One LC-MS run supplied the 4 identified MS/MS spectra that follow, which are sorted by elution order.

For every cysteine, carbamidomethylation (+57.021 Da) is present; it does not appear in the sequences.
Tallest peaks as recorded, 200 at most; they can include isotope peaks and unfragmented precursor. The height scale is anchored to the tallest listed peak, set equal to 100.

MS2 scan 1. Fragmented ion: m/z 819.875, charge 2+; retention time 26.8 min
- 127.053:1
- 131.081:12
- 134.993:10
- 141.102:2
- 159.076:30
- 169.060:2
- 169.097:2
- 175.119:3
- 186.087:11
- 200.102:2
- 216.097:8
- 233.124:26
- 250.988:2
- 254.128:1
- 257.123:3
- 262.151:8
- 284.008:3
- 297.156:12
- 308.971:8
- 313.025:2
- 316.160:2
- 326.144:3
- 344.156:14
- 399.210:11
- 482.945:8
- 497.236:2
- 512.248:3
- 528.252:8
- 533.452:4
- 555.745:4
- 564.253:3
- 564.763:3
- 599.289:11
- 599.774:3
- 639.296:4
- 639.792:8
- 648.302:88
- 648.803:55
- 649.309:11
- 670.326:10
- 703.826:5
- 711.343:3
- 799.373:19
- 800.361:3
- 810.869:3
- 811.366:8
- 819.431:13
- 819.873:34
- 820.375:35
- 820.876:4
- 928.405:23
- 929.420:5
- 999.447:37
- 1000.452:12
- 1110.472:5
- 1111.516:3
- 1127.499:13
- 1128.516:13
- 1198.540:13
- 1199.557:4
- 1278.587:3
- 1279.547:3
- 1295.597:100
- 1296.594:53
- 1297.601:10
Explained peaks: y1 = 175.119, y2 = 262.151, y3 = 399.210, y4 = 528.252, y5 = 599.289, y6 = 670.326, y7 = 799.373, y8 = 928.405, y9 = 999.447, y10 = 1127.499, y10++ = 564.253, y11 = 1198.540, y11++ = 599.774, y12 = 1295.597, y12++ = 648.302, b2 = 159.076, b3 = 216.097, b4 = 344.156, b6 = 512.248, b8 = 711.343, y10-NH3 = 1110.472, y10-NH3++ = 555.745, y12-H2O++ = 639.296, y12-NH3++ = 639.792, b4-H2O = 326.144, a2 = 131.081, a4 = 316.160, precursor-H2O++ = 810.869, precursor-NH3++ = 811.366, precursor++ = 819.873, int. PA-CO = 141.102, int. PA = 169.097, int. GQ = 186.087, int. AQ = 200.102, int. AGQ = 257.123, int. QPA = 297.156, int. PAQAE = 497.236, y12++ iso1 = 648.803, y12++ iso2 = 649.309, precursor++ iso1 = 820.375, precursor++ iso2 = 820.876, y9 iso1 = 1000.452, y12 iso1 = 1296.594, y12 iso2 = 1297.601
ID: SAGQPAQAEEAAEHSR
Certainty: firm
Molecular formula: C65H103N23O27
Protein match: Tigger transposable element-derived protein 5 (TIGD5, Q53EQ6)
Residues: 493-508
Species: Homo sapiens
Precursor neutral mass: 1637.735 Da
Order not shown by the fragments: S1-A2

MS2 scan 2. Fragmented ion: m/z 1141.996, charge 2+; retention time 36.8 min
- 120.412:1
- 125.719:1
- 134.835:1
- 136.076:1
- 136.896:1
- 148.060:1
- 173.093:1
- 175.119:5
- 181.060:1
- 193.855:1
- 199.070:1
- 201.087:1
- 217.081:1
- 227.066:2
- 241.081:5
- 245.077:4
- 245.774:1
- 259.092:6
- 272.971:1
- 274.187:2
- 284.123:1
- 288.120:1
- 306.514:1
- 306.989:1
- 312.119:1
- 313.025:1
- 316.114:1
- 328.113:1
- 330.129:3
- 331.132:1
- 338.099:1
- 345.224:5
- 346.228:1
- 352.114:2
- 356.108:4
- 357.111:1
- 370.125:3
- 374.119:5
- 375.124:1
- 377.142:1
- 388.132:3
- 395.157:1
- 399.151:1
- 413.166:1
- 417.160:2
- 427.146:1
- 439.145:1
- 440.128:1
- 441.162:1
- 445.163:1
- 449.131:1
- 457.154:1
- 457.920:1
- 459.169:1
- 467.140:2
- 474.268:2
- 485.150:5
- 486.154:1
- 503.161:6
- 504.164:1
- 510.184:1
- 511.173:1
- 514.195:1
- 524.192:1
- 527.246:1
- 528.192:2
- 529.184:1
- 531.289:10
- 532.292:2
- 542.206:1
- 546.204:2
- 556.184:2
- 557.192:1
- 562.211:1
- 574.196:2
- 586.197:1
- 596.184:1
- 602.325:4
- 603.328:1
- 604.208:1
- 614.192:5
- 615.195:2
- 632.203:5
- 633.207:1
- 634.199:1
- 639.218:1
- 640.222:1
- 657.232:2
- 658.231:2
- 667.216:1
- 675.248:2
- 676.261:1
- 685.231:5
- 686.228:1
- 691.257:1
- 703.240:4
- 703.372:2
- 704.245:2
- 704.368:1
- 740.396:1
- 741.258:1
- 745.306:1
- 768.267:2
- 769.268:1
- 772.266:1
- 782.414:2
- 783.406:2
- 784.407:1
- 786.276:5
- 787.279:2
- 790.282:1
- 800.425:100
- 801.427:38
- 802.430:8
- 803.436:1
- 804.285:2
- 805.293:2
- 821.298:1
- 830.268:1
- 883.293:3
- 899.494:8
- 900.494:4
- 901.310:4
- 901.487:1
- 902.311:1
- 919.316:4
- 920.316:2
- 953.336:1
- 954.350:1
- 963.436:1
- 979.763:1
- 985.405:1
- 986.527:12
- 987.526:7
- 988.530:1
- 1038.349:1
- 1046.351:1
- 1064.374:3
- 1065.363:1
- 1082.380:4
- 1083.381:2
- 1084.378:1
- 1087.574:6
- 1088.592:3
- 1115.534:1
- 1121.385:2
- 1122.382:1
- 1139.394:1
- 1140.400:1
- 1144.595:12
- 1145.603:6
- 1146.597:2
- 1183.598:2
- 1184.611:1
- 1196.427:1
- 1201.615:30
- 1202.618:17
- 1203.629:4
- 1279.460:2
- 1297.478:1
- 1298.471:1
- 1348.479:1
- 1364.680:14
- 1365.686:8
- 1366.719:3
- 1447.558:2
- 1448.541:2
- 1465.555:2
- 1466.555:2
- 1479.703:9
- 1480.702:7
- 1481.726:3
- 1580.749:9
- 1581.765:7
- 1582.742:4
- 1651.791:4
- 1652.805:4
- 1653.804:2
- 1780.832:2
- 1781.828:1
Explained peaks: y1 = 175.119, y2 = 274.187, y3 = 345.224, y4 = 474.268, y5 = 531.289, y6 = 602.325, y7 = 703.372, y8 = 800.425, y9 = 899.494, y10 = 986.527, y11 = 1087.574, y12 = 1144.595, y13 = 1201.615, y14 = 1364.680, y15 = 1479.703, y16 = 1580.749, y17 = 1651.791, y18 = 1780.832, b2 = 245.077, b3 = 374.119, b4 = 503.161, b5 = 632.203, b6 = 703.240, b7 = 804.285, b8 = 919.316, b9 = 1082.380, b10 = 1139.394, b11 = 1196.427, b12 = 1297.478, y8-H2O = 782.414, y8-NH3 = 783.406, y13-H2O = 1183.598, b2-H2O = 227.066, b3-H2O = 356.108, b4-H2O = 485.150, b5-H2O = 614.192, b6-H2O = 685.231, b7-H2O = 786.276, b8-H2O = 901.310, b9-H2O = 1064.374, b10-H2O = 1121.385, b12-H2O = 1279.460, b14-H2O = 1465.555, a2 = 217.081, a5 = 604.208, a6 = 675.248, int. AT = 173.093, int. EA = 201.087, int. EE-H2O = 241.081, int. EE = 259.092, int. ATD = 288.120, int. EEA-H2O = 312.119, int. EEA = 330.129, int. EEE-H2O = 370.125, int. EEE = 388.132, int. EATD = 417.160, int. EEEA = 459.169, int. PTAGEA = 527.246, Imm-Y = 136.076, int. EEA iso1 = 331.132, y3 iso1 = 346.228, b3-H2O iso1 = 357.111, b3 iso1 = 375.124, b4-H2O iso1 = 486.154, b4 iso1 = 504.164, y5 iso1 = 532.292, y6 iso1 = 603.328, b5-H2O iso1 = 615.195, b5 iso1 = 633.207, b6-H2O iso1 = 686.228, b6 iso1 = 704.245, y8-NH3 iso1 = 784.407, b7-H2O iso1 = 787.279, y8 iso1 = 801.427, y8 iso2 = 802.430, y8 iso3 = 803.436, b7 iso1 = 805.293, y9 iso1 = 900.494, b8-H2O iso1 = 902.311, b8 iso1 = 920.316, y10 iso1 = 987.526, y10 iso2 = 988.530, b9 iso1 = 1083.381, b9 iso2 = 1084.378, b10-H2O iso1 = 1122.382, b10 iso1 = 1140.400, y12 iso1 = 1145.603, y12 iso2 = 1146.597, y13-H2O iso1 = 1184.611, y13 iso1 = 1202.618, y13 iso2 = 1203.629, b12 iso1 = 1298.471, y14 iso1 = 1365.686, b14-H2O iso1 = 1466.555, y15 iso1 = 1480.702, y16 iso1 = 1581.765, y17 iso1 = 1652.805, y17 iso2 = 1653.804, y18 iso1 = 1781.828
ID: EDEEEATDYGGTSVPTAGEAVR
Certainty: firm
Molecular formula: C93H143N25O42
Protein match: Tigger transposable element-derived protein 5 (TIGD5, Q53EQ6)
Residues: 572-593
Species: Homo sapiens
Precursor neutral mass: 2281.977 Da
Order not shown by the fragments: E1-D2

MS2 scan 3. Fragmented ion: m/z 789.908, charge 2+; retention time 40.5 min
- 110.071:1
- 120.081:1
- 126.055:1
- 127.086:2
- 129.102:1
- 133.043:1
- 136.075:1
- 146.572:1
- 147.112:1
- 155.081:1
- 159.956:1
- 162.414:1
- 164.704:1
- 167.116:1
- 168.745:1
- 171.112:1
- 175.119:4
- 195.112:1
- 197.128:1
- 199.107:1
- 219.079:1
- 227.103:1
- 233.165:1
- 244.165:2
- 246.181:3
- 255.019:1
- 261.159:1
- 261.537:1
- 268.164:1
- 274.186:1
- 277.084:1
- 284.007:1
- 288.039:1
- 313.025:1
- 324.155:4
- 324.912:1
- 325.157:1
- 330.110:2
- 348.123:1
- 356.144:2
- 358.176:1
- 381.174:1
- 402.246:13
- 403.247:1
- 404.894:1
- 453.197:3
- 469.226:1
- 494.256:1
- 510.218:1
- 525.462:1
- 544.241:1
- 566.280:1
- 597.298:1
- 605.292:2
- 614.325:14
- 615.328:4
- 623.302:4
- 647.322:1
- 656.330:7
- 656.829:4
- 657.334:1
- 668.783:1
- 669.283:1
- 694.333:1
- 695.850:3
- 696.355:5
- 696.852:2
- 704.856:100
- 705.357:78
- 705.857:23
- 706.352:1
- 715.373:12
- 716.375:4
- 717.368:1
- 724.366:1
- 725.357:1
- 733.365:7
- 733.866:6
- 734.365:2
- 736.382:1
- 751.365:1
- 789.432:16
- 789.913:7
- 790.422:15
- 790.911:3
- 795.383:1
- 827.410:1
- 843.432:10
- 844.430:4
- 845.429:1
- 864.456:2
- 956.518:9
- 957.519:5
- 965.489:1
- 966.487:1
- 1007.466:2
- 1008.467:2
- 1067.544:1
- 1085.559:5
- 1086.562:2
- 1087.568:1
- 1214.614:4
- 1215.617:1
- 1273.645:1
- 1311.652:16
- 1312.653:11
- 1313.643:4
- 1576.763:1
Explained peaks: y1 = 175.119, y2 = 274.186, y4 = 402.246, y6 = 614.325, y7 = 715.373, y8 = 843.432, y9 = 956.518, y10 = 1085.559, y12 = 1311.652, y12++ = 656.330, y13++ = 704.856, y14++ = 733.365, b2 = 171.112, b3 = 268.164, b5 = 494.256, b6 = 623.302, b7 = 736.382, b9 = 965.489, y6-NH3 = 597.298, y10-H2O = 1067.544, y12-H2O++ = 647.322, y13-H2O++ = 695.850, y14-H2O++ = 724.366, b6-H2O = 605.292, precursor++ = 789.913, int. GP-CO = 127.086, int. GP = 155.081, int. PP-CO = 167.116, int. PP = 195.112, int. TP = 199.107, int. PE = 227.103, int. PPE = 324.155, int. PEE = 356.144, int. GPPE = 381.174, int. PPEE = 453.197, int. PEEL = 469.226, int. PPEEL = 566.280, int. PPE iso1 = 325.157, y4 iso1 = 403.247, y6 iso1 = 615.328, y12++ iso1 = 656.829, y12++ iso2 = 657.334, y13-H2O++ iso1 = 696.355, y13-H2O++ iso2 = 696.852, y13++ iso1 = 705.357, y13++ iso2 = 705.857, y13++ iso3 = 706.352, y7 iso1 = 716.375, y14++ iso1 = 733.866, y14++ iso2 = 734.365, y8 iso1 = 844.430, y8 iso2 = 845.429, y9 iso1 = 957.519, b9 iso1 = 966.487, y10 iso1 = 1086.562, y10 iso2 = 1087.568, y12 iso1 = 1312.653
ID: LGPPEELQTPDGAVR
Certainty: firm
Molecular formula: C68H111N19O24
Protein match: Tigger transposable element-derived protein 5 (TIGD5, Q53EQ6)
Residues: 386-400
Species: Homo sapiens
Precursor neutral mass: 1577.801 Da
Order not shown by the fragments: P4-E5, P10-D11, G12-A13

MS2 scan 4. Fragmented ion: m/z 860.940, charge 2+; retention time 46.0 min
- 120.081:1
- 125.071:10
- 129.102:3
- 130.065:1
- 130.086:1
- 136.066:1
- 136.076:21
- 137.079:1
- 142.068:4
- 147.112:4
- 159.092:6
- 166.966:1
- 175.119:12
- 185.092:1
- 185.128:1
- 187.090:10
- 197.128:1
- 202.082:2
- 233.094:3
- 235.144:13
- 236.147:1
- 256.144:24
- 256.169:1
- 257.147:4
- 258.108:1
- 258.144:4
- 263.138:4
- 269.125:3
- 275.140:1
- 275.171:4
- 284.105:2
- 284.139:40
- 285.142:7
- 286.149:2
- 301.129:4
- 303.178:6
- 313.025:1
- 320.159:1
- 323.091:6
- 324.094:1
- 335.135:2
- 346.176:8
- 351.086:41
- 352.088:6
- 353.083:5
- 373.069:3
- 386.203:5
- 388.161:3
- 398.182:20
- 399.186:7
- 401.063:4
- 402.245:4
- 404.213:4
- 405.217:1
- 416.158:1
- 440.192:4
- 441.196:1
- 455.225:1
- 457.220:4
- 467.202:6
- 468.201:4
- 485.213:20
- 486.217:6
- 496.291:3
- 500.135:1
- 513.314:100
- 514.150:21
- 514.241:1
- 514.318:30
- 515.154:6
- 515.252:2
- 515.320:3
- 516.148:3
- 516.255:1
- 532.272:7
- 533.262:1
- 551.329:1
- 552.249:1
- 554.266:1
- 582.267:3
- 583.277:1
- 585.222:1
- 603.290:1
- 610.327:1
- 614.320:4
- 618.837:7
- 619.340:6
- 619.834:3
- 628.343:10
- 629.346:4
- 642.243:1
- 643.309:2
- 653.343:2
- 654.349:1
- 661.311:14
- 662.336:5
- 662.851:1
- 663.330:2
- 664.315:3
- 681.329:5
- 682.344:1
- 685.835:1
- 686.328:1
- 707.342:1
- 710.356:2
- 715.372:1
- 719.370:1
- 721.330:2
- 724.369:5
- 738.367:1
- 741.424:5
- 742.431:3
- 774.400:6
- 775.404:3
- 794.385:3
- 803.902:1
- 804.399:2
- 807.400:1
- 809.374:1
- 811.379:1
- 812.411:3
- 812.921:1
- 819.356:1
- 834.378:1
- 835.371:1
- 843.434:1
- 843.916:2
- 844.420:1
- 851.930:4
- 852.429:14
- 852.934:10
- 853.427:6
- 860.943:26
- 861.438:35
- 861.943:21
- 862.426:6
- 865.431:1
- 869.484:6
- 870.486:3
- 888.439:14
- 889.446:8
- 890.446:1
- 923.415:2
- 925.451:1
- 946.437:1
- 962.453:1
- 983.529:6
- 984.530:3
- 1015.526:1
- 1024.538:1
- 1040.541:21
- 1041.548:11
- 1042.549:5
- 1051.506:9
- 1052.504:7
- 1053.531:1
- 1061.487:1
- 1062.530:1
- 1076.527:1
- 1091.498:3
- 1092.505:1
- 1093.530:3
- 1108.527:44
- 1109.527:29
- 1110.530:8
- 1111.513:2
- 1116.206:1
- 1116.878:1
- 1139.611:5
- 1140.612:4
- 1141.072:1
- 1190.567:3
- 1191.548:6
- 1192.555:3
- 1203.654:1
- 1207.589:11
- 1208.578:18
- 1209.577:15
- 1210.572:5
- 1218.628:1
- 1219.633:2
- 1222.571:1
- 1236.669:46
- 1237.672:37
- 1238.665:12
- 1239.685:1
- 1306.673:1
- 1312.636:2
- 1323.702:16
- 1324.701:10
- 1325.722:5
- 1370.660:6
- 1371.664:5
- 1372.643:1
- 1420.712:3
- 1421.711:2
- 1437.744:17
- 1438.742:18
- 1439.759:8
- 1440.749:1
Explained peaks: y1 = 175.119, y2 = 303.178, y4 = 513.314, y5 = 628.343, y6 = 741.424, y7 = 869.484, y8 = 983.529, y9 = 1040.541, y10 = 1139.611, y11 = 1236.669, y11++ = 618.837, y12 = 1323.702, y13 = 1437.744, y13++ = 719.370, y14++ = 812.411, b2 = 284.139, b3 = 398.182, b4 = 485.213, b5 = 582.267, b6 = 681.329, b10 = 1093.530, b11 = 1208.578, y2-NH3 = 286.149, y4-NH3 = 496.291, y5-H2O = 610.327, y11-NH3 = 1219.633, y12-NH3 = 1306.673, y12-H2O++ = 653.343, y13-NH3 = 1420.712, y14-NH3++ = 803.902, b4-H2O = 467.202, b6-H2O = 663.330, b6-NH3 = 664.315, b7-NH3 = 721.330, b8-NH3 = 835.371, b9-H2O = 962.453, b11-H2O = 1190.567, b11-NH3 = 1191.548, a2 = 256.144, a4 = 457.220, precursor-H2O++ = 851.930, precursor-NH3++ = 852.429, precursor++ = 860.943, int. SP = 185.092, int. PV = 197.128, int. NS = 202.082, int. WN = 301.129, int. WNS = 388.161, Imm-W = 159.092, a2 iso1 = 257.147, b2 iso1 = 285.142, b3 iso1 = 399.186, b4 iso1 = 486.217, y4 iso1 = 514.318, y4 iso2 = 515.320, y11++ iso1 = 619.340, y5 iso1 = 629.346, y6 iso1 = 742.431, y14-NH3++ iso1 = 804.399, precursor-NH3++ iso1 = 852.934, precursor++ iso1 = 861.438, precursor++ iso2 = 861.943, y7 iso1 = 870.486, y8 iso1 = 984.530, y9 iso1 = 1041.548, y9 iso2 = 1042.549, y10 iso1 = 1140.612, b11-NH3 iso1 = 1192.555, b11 iso1 = 1209.577, b11 iso2 = 1210.572, y11 iso1 = 1237.672, y11 iso2 = 1238.665, y12 iso1 = 1324.701, y13-NH3 iso1 = 1421.711, y13 iso1 = 1438.742
ID: PWNSPVGNQLDPIQR
Certainty: firm
Molecular formula: C76H117N23O23
Protein match: Ran-binding protein 9 (RANBP9, Q96S59)
Residues: 660-674
Species: Homo sapiens
Precursor neutral mass: 1719.865 Da
Order not shown by the fragments: P12-I13

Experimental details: Organism(s): Homo sapiens. Fragmentation was carried out by HCD.